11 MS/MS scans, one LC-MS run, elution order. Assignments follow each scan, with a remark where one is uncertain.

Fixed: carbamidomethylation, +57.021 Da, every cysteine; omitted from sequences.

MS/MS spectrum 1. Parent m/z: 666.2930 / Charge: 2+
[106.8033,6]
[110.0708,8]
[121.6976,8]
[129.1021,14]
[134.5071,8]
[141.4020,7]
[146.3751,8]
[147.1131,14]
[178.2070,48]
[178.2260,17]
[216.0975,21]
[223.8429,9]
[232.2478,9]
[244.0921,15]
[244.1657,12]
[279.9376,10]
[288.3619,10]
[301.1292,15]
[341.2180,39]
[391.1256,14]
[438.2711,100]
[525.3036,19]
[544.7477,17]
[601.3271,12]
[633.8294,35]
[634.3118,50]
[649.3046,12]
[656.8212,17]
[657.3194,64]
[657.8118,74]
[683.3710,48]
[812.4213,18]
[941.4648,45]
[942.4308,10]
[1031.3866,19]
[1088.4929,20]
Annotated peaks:
m/z 147.1131: y1
m/z 244.1657: y2
m/z 341.2180: y3
m/z 438.2711: y4
m/z 525.3036: y5
m/z 683.3710: y7
m/z 812.4213: y8
m/z 941.4648: y9
m/z 1088.4929: y10
m/z 544.7477: y10++
m/z 244.0921: b2
m/z 391.1256: b3
m/z 129.1021: y1-H2O
m/z 216.0975: a2
Assignment: NEM(+15.99)EESASPPPK
How sure: 0.99

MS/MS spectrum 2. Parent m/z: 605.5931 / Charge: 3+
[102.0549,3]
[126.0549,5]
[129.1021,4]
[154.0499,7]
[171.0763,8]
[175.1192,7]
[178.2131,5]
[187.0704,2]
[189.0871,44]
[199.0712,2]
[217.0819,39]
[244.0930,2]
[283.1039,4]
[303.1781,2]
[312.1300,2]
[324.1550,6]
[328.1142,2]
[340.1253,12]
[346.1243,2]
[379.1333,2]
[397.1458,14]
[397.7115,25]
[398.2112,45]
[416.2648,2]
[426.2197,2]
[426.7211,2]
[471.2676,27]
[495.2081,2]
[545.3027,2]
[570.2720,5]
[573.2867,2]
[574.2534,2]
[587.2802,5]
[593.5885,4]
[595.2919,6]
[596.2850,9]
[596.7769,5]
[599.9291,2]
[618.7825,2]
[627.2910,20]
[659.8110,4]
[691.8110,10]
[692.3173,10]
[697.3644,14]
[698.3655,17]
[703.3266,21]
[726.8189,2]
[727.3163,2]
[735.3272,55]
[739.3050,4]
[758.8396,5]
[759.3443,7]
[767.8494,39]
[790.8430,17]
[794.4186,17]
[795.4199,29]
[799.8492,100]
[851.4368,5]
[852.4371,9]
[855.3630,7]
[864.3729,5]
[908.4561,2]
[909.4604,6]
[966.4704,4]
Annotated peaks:
m/z 175.1192: y1
m/z 416.2648: y3
m/z 545.3027: y4
m/z 855.3630: y6
m/z 570.2720: y8++
m/z 627.2910: y9++
m/z 691.8110: y10++
m/z 735.3272: y11++
m/z 799.8492: y12++
m/z 864.3729: y13++
m/z 217.0819: b2
m/z 346.1243: b3
m/z 595.2919: y9-CH4SO++
m/z 618.7825: y9-NH3++
m/z 659.8110: y10-CH4SO++
m/z 703.3266: y11-CH4SO++
m/z 726.8189: y11-NH3++
m/z 767.8494: y12-CH4SO++
m/z 790.8430: y12-H2O++
m/z 199.0712: b2-H2O
m/z 328.1142: b3-H2O
m/z 189.0871: a2
m/z 244.0930: int(EN)
m/z 102.0549: imm E
m/z 692.3173: y10++ M+1
m/z 727.3163: y11-NH3++ M+1
Assignment: SEESENRQM(+31.99)M(+15.99)EQLR
How sure: 0.90

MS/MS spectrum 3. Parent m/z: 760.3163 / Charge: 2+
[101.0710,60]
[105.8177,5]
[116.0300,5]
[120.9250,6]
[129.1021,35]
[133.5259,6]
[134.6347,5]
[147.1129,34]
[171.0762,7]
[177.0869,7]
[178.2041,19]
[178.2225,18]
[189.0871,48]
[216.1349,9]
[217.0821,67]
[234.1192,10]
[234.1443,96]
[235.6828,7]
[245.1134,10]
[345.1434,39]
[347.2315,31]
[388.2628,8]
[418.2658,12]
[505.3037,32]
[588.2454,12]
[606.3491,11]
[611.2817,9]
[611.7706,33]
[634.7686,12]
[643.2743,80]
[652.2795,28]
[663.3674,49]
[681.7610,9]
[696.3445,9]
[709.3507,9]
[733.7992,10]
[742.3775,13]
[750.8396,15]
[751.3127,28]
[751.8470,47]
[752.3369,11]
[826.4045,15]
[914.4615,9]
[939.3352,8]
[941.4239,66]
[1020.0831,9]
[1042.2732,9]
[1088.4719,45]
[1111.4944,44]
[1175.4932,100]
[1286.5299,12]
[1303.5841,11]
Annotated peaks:
m/z 147.1129: y1
m/z 234.1443: y2
m/z 347.2315: y3
m/z 418.2658: y4
m/z 505.3037: y5
m/z 606.3491: y6
m/z 663.3674: y7
m/z 826.4045: y8
m/z 941.4239: y9
m/z 1088.4719: y10
m/z 1175.4932: y11
m/z 588.2454: y11++
m/z 1303.5841: y12
m/z 652.2795: y12++
m/z 217.0821: b2
m/z 345.1434: b3
m/z 129.1021: y1-H2O
m/z 216.1349: y2-H2O
m/z 1111.4944: y11-CH4SO
m/z 643.2743: y12-H2O++
m/z 189.0871: a2
m/z 751.3127: precursor-H2O++
m/z 101.0710: imm Q
Assignment: SEQSM(+15.99)DM(+31.99)GTSALSK
How sure: 0.90

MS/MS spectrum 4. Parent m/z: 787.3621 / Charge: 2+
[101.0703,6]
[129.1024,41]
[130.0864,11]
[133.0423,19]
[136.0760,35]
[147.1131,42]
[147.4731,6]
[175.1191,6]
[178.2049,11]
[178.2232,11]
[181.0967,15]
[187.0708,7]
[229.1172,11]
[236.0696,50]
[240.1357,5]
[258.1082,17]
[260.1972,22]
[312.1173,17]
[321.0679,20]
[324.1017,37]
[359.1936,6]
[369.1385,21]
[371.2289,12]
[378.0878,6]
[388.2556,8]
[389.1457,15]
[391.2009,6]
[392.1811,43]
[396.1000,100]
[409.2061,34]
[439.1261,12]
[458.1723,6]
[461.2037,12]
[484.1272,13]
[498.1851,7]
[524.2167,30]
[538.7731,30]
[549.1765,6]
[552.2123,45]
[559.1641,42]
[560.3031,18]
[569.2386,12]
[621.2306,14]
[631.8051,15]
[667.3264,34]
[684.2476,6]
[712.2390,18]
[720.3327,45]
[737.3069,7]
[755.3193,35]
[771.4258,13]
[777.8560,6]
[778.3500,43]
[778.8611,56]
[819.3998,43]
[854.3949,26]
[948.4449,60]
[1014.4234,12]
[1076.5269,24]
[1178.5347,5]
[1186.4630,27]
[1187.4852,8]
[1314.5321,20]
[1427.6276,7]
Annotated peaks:
m/z 147.1131: y1
m/z 260.1972: y2
m/z 388.2556: y3
m/z 560.3031: y5
m/z 720.3327: y6
m/z 819.3998: y7
m/z 948.4449: y8
m/z 1076.5269: y9
m/z 538.7731: y9++
m/z 631.8051: y11++
m/z 667.3264: y12++
m/z 312.1173: b3
m/z 369.1385: b4
m/z 498.1851: b5
m/z 755.3193: b7
m/z 854.3949: b8
m/z 1014.4234: b9
m/z 1186.4630: b11
m/z 1314.5321: b12
m/z 1427.6276: b13
m/z 129.1024: y1-H2O
m/z 130.0864: y1-NH3
m/z 371.2289: y3-NH3
m/z 737.3069: b7-H2O
m/z 778.3500: precursor-H2O++
m/z 778.8611: precursor-NH3++
m/z 187.0708: int(GE)
m/z 229.1172: int(EV)
m/z 258.1082: int(AGE)
m/z 389.1457: int(EVC)
m/z 101.0703: imm Q
m/z 133.0423: imm C(cam)
m/z 1187.4852: b11 M+1
Assignment: EE(-18.01)AGEKEVCGDQIK
How sure: 0.45
Other possibilities: E(-18.01)EAGEKEVCGDQIK - 0.45
The site of the modification is ambiguous.

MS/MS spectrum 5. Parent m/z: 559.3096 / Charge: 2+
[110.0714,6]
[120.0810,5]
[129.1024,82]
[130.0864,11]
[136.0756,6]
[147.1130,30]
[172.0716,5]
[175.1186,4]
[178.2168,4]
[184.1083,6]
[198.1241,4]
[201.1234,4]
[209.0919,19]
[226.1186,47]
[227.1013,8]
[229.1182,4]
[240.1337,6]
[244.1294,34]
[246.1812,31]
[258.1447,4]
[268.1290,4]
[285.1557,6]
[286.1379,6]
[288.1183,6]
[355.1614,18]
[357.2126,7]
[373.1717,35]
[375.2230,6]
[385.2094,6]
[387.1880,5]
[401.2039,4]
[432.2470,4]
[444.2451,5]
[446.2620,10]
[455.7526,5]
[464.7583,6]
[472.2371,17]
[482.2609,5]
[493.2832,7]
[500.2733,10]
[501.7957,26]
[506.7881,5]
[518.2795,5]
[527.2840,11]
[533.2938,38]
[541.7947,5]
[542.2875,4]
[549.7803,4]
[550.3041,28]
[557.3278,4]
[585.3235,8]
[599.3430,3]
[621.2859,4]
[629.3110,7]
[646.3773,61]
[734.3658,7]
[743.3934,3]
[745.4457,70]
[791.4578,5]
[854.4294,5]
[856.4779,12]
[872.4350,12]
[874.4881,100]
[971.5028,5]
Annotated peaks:
m/z 147.1130: y1
m/z 246.1812: y2
m/z 375.2230: y3
m/z 446.2620: y4
m/z 533.2938: y5
m/z 646.3773: y6
m/z 745.4457: y7
m/z 874.4881: y8
m/z 501.7957: y9++
m/z 244.1294: b2
m/z 373.1717: b3
m/z 472.2371: b4
m/z 585.3235: b5
m/z 743.3934: b7
m/z 872.4350: b8
m/z 971.5028: b9
m/z 129.1024: y1-H2O
m/z 130.0864: y1-NH3
m/z 357.2126: y3-H2O
m/z 258.1447: y5-H2O++
m/z 856.4779: y8-H2O
m/z 493.2832: y9-NH3++
m/z 226.1186: b2-H2O
m/z 227.1013: b2-NH3
m/z 355.1614: b3-H2O
m/z 854.4294: b8-H2O
m/z 444.2451: a4
m/z 557.3278: a5
m/z 550.3041: precursor-H2O++
m/z 201.1234: int(LS)
m/z 229.1182: int(EV)
m/z 288.1183: int(SAE)
m/z 387.1880: int(SAEV)
m/z 401.2039: int(LSAE)
Assignment: DKEVLSAEVK
How sure: 0.99

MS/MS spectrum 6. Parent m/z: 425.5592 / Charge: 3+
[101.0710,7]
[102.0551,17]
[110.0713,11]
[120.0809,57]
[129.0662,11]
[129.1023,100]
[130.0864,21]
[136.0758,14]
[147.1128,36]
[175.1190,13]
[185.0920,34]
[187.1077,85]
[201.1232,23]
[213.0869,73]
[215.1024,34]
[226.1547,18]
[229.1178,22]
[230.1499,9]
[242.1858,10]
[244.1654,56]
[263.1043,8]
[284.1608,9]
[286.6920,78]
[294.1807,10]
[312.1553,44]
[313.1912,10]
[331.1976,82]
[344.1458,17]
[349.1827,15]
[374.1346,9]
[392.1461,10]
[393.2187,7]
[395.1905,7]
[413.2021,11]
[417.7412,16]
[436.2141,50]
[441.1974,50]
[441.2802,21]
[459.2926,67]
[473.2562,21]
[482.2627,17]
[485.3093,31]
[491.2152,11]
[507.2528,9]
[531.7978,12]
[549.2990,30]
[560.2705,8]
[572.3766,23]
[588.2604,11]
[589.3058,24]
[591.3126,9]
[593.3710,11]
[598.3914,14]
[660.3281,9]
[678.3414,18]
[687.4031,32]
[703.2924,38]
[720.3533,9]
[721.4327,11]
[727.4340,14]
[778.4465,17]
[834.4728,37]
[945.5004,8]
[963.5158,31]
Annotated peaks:
m/z 147.1128: y1
m/z 244.1654: y2
m/z 331.1976: y3
m/z 459.2926: y4
m/z 230.1499: y4++
m/z 572.3766: y5
m/z 286.6920: y5++
m/z 687.4031: y6
m/z 834.4728: y7
m/z 417.7412: y7++
m/z 963.5158: y8
m/z 482.2627: y8++
m/z 531.7978: y9++
m/z 589.3058: y10++
m/z 213.0869: b2
m/z 312.1553: b3
m/z 441.1974: b4
m/z 588.2604: b5
m/z 703.2924: b6
m/z 129.1023: y1-H2O
m/z 130.0864: y1-NH3
m/z 226.1547: y2-H2O
m/z 313.1912: y3-H2O
m/z 441.2802: y4-H2O
m/z 945.5004: y8-H2O
m/z 473.2562: y8-H2O++
m/z 507.2528: b9-H2O++
m/z 185.0920: a2
m/z 284.1608: a3
m/z 413.2021: a4
m/z 560.2705: a5
m/z 187.1077: int(DV-CO)
m/z 201.1232: int(VE-CO)
m/z 215.1024: int(DV)
m/z 229.1178: int(VE)
m/z 242.1858: int(IK)
m/z 263.1043: int(FD)
m/z 344.1458: int(DVE)
m/z 374.1346: int(EFD-H2O)
m/z 392.1461: int(EFD)
m/z 491.2152: int(DVEF)
m/z 102.0551: imm E
m/z 120.0809: imm F
Assignment: PDVEFDIKSPK
How sure: 0.99

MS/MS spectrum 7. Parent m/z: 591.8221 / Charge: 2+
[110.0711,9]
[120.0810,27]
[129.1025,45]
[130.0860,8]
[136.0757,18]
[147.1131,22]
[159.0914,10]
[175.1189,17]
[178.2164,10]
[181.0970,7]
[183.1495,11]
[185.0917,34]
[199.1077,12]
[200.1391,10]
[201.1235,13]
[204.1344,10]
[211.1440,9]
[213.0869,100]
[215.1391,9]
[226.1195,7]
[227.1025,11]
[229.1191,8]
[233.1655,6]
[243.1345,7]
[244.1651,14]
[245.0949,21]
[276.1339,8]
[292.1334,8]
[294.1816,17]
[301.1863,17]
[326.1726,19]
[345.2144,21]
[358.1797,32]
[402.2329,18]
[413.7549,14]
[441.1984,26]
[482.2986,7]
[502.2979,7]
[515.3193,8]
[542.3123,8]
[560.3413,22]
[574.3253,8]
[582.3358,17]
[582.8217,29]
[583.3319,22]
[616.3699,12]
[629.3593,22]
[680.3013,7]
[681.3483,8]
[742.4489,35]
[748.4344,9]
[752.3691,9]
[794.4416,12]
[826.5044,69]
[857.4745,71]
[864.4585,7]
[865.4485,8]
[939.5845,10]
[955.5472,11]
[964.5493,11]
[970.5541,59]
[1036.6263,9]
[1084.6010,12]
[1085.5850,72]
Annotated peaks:
m/z 147.1131: y1
m/z 244.1651: y2
m/z 301.1863: y3
m/z 402.2329: y4
m/z 515.3193: y5
m/z 629.3593: y6
m/z 742.4489: y7
m/z 857.4745: y8
m/z 970.5541: y9
m/z 1085.5850: y10
m/z 213.0869: b2
m/z 326.1726: b3
m/z 441.1984: b4
m/z 129.1025: y1-H2O
m/z 130.0860: y1-NH3
m/z 864.4585: b8-H2O
m/z 865.4485: b8-NH3
m/z 185.0917: a2
m/z 582.8217: precursor-H2O++
m/z 201.1235: int(DI-CO)
m/z 215.1391: int(LT)
m/z 229.1191: int(DI)
m/z 583.3319: precursor-H2O++ M+1
Assignment: PDIDLNLTGPK
How sure: 0.99

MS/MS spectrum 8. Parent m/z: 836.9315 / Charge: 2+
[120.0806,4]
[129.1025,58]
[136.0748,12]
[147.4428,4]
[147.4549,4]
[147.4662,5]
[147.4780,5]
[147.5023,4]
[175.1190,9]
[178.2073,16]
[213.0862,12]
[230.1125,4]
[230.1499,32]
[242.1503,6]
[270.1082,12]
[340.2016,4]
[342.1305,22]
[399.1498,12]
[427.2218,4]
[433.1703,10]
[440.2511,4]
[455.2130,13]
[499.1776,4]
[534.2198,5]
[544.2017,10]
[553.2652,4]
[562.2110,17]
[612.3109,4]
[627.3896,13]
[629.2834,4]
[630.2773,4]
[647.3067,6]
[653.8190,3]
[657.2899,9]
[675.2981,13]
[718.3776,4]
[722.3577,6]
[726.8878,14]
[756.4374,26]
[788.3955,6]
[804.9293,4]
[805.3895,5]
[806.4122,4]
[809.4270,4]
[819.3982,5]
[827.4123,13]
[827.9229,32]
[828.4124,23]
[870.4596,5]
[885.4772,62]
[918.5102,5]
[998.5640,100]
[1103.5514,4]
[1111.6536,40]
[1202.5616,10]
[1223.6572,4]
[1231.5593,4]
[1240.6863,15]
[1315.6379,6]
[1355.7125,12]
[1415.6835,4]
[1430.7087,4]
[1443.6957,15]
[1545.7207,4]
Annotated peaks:
m/z 230.1499: y2
m/z 627.3896: y5
m/z 756.4374: y6
m/z 885.4772: y7
m/z 998.5640: y8
m/z 1111.6536: y9
m/z 1240.6863: y10
m/z 1355.7125: y11
m/z 726.8878: y12++
m/z 433.1703: b4
m/z 562.2110: b5
m/z 675.2981: b6
m/z 788.3955: b7
m/z 1202.5616: b10
m/z 1315.6379: b11
m/z 1443.6957: b12
m/z 722.3577: b12++
m/z 129.1025: y1-H2O
m/z 340.2016: y3-H2O
m/z 1223.6572: y10-NH3
m/z 718.3776: y12-NH3++
m/z 544.2017: b5-H2O
m/z 657.2899: b6-H2O
m/z 534.2198: a5
m/z 647.3067: a6
m/z 827.9229: precursor-H2O++
m/z 828.4124: precursor-NH3++
m/z 213.0862: int(PD)
m/z 242.1503: int(IQ)
m/z 270.1082: int(GPD)
m/z 342.1305: int(PDE)
m/z 399.1498: int(GPDE)
m/z 455.2130: int(PDEI)
m/z 136.0748: imm Y
Assignment: YGPDEIIEERIQT(-18.01)K
How sure: 0.80
Other possibilities: none of these - 0.20

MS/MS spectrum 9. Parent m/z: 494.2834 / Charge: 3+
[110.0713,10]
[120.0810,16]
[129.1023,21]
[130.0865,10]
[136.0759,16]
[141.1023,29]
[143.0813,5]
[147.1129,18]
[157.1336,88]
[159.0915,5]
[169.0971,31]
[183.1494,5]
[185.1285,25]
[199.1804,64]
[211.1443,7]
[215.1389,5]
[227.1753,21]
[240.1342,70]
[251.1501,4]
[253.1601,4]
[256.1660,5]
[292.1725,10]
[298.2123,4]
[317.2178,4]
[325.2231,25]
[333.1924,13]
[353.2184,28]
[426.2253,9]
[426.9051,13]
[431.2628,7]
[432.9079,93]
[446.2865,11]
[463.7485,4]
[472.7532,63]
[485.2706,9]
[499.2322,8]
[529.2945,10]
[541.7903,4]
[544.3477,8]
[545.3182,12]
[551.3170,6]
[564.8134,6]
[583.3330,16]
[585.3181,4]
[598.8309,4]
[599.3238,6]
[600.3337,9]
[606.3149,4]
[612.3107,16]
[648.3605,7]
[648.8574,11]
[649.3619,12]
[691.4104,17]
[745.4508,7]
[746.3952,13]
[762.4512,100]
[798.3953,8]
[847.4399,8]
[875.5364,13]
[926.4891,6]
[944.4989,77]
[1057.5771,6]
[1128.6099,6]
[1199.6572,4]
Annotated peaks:
m/z 147.1129: y1
m/z 333.1924: y2
m/z 583.3330: y4
m/z 292.1725: y4++
m/z 746.3952: y5
m/z 847.4399: y6
m/z 944.4989: y7
m/z 472.7532: y7++
m/z 1057.5771: y8
m/z 529.2945: y8++
m/z 1128.6099: y9
m/z 564.8134: y9++
m/z 1199.6572: y10
m/z 600.3337: y10++
m/z 648.8574: y11++
m/z 432.9079: y11+++
m/z 185.1285: b2
m/z 353.2184: b4
m/z 129.1023: y1-H2O
m/z 130.0865: y1-NH3
m/z 926.4891: y7-H2O
m/z 463.7485: y7-H2O++
m/z 157.1336: a2
m/z 325.2231: a4
m/z 141.1023: int(PA-CO)
m/z 143.0813: int(AA)
m/z 169.0971: int(PA)
m/z 183.1494: int(IP-CO)
m/z 211.1443: int(IP)
m/z 240.1342: int(PAA)
m/z 251.1501: int(HL)
m/z 256.1660: int(AAL)
m/z 499.2322: int(PTYH)
m/z 551.3170: int(PAALPT)
m/z 612.3107: int(PTYHL)
m/z 798.3953: int(PTYHLW)
m/z 110.0713: imm H
m/z 136.0759: imm Y
m/z 159.0915: imm W
m/z 649.3619: y11++ M+1
Assignment: AIPAALPTYHLWK
How sure: 0.99

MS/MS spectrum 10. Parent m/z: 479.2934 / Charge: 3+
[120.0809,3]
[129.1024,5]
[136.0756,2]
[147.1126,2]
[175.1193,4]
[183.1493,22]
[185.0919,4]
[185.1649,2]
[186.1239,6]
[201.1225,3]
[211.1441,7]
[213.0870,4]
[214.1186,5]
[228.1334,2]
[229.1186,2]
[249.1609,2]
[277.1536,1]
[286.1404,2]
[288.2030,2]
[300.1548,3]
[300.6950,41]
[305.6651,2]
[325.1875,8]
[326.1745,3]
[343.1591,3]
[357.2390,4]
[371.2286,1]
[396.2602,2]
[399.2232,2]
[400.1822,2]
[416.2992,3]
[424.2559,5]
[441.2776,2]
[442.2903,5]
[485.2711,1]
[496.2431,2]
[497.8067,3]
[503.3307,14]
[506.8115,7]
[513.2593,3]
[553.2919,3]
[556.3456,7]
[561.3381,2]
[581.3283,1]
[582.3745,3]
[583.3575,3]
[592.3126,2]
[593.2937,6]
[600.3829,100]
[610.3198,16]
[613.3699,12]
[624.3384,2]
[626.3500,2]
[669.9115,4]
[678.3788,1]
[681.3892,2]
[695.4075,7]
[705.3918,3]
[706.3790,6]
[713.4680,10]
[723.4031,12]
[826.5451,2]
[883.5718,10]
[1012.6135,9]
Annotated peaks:
m/z 175.1193: y1
m/z 288.2030: y2
m/z 416.2992: y3
m/z 503.3307: y4
m/z 600.3829: y5
m/z 300.6950: y5++
m/z 713.4680: y6
m/z 357.2390: y6++
m/z 826.5451: y7
m/z 883.5718: y8
m/z 442.2903: y8++
m/z 1012.6135: y9
m/z 506.8115: y9++
m/z 556.3456: y10++
m/z 371.2286: y10+++
m/z 613.3699: y11++
m/z 669.9115: y12++
m/z 211.1441: b2
m/z 325.1875: b3
m/z 424.2559: b4
m/z 610.3198: b6
m/z 723.4031: b7
m/z 582.3745: y5-H2O
m/z 583.3575: y5-NH3
m/z 497.8067: y9-H2O++
m/z 592.3126: b6-H2O
m/z 593.2937: b6-NH3
m/z 705.3918: b7-H2O
m/z 706.3790: b7-NH3
m/z 183.1493: a2
m/z 396.2602: a4
m/z 695.4075: a7
m/z 185.0919: int(PS)
m/z 186.1239: int(NV-CO)
m/z 201.1225: int(VE-CO)
m/z 214.1186: int(NV)
m/z 228.1334: int(IN)
m/z 229.1186: int(VE)
m/z 286.1404: int(VEG)
m/z 300.1548: int(EGL)
m/z 343.1591: int(NVE)
m/z 399.2232: int(VEGL)
m/z 400.1822: int(NVEG)
Assignment: PINVEGLLPSKIR
How sure: 0.99

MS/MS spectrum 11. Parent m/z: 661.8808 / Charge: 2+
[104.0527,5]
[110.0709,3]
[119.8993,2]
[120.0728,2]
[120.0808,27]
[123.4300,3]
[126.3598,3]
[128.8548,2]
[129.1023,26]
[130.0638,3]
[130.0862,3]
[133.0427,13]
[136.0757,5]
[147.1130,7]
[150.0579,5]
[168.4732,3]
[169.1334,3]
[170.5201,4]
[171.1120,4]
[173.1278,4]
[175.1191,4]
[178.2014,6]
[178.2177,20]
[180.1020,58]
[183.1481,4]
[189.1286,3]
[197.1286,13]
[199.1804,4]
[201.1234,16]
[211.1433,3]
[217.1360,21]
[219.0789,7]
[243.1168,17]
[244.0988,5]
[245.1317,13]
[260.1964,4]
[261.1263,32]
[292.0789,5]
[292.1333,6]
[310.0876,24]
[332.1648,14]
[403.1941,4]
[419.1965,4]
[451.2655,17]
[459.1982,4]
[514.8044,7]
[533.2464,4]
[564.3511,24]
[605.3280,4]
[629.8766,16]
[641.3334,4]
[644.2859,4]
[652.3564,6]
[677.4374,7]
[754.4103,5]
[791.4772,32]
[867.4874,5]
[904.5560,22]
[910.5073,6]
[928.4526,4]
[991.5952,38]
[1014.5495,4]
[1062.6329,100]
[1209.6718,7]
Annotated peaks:
m/z 451.2655: y3
m/z 564.3511: y4
m/z 677.4374: y5
m/z 791.4772: y6
m/z 904.5560: y7
m/z 991.5952: y8
m/z 1062.6329: y9
m/z 1209.6718: y10
m/z 605.3280: y10++
m/z 261.1263: b2
m/z 332.1648: b3
m/z 419.1965: b4
m/z 514.8044: b9++
m/z 197.1286: b2-CH4SO
m/z 243.1168: b2-H2O
m/z 629.8766: precursor-CH4SO++
m/z 173.1278: int(SL-CO)
m/z 201.1234: int(SL)
m/z 219.0789: int(M(+15.99)A)
m/z 104.0527: imm M
m/z 136.0757: imm Y
Assignment: IM(+15.99)ASLNLLRYL
How sure: 0.99

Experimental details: Sample conditions: run type: standard; material: synthetic tryptic peptide pool. Mass spectrometer Orbitrap Fusion ETD, fragmentation HCD. Source: synthetic peptides.